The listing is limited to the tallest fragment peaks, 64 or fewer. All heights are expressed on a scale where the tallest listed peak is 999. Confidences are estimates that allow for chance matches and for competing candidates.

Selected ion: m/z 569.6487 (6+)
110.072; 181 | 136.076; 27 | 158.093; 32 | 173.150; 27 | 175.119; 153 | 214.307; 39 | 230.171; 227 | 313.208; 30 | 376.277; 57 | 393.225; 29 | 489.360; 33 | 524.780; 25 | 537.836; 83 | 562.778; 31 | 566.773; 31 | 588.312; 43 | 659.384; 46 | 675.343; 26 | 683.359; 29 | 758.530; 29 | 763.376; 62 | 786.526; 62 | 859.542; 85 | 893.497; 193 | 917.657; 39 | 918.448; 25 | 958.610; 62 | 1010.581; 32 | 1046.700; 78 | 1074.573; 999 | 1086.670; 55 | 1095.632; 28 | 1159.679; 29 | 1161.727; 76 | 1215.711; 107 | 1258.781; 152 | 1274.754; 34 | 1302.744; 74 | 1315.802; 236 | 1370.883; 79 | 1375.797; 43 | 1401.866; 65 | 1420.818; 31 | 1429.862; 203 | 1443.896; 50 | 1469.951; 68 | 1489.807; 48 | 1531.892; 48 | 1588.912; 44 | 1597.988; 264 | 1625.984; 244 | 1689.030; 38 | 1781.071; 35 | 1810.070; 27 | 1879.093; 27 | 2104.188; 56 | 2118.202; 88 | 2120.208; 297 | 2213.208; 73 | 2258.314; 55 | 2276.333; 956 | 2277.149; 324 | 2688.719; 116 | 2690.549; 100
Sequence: RPVRPHTVEK[+229.1629]PVPSSSGGDAHVPHGSQVIR (60%) or something else (40%)
Labelled peaks: {"110.07": "immonium H", "158.09": "y1-17", "175.12": "y1", "230.17": "whole tag", "659.38": "y6", "893.50": "y8", "1401.87": "a10", "1429.86": "b10", "1597.99": "a12", "1625.98": "b12", "1810.07": "b14", "1879.09": "b15-18", "2213.21": "b19"}

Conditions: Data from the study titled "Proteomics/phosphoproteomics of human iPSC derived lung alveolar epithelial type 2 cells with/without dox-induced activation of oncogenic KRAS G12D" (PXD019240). Source organism: Homo sapiens. Conditions of this sample: strain: iPSC line with NKX2-1 GFP and SFTPC tdTomato reporters; material: iPSC-derived alveolar epithelial type 2 cells; genotype: doxycycline-inducible KRAS G12D in AAVS1; extract: whole proteome; tmt mix: doxycycline vs vehicle. Protein digestion was performed with trypsin. Acquired on Q Exactive HF-X. Multiply charged fragments may be listed at their singly charged m/z, since the data were charge-deconvoluted.